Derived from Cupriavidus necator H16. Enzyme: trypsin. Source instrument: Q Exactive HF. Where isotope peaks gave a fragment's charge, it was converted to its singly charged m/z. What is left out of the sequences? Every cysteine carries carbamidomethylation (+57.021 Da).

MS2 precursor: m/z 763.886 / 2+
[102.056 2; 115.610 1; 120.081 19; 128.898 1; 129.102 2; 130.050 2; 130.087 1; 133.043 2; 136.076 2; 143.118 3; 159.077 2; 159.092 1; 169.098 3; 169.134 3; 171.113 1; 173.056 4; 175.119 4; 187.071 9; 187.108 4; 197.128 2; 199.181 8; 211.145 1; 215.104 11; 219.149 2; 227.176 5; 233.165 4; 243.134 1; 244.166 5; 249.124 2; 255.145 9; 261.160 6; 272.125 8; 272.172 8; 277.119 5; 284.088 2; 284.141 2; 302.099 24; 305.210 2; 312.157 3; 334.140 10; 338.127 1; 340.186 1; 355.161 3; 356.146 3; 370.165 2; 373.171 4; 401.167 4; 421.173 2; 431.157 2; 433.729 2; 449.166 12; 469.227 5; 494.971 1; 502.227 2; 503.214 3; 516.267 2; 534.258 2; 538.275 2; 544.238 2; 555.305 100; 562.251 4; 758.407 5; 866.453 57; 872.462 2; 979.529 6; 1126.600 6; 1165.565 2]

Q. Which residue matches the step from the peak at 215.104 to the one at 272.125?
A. The interval measures 57.021 and matches glycine (G), residue mass 57.021.

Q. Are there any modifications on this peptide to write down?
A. Nope.

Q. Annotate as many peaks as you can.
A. y1 (175.119), y2 (272.172), y4 (555.305), y7 (866.453), y7²⁺ (433.729), y8 (979.529), y9 (1126.600), b2 (215.104), b3 (272.125), b4 (401.167), y2-NH3 (255.145), y4-NH3 (538.275), a2 (187.108), a4 (373.171), GE-CO internal (159.077), PV-CO internal (169.134), DG internal (173.056), GE internal (187.071), PV internal (197.128), LP internal (211.145), FL-CO internal (233.165), EF-CO internal (249.124), FL internal (261.160), EF internal (277.119), DGE-H2O internal (284.088), PW internal (284.141), DGE internal (302.099), PVD internal (312.157), GEF internal (334.140), DGEF internal (449.166), imm. E (102.056), imm. F (120.081), imm. W (159.092)

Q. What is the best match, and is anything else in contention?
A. VDGEFLPVDPWPR (firm, 99%)

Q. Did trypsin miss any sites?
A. Missed cleavages: none.

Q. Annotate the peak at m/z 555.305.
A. Peak m/z 555.305 -> y4: the last 4 residues (PWPR), charge 1+.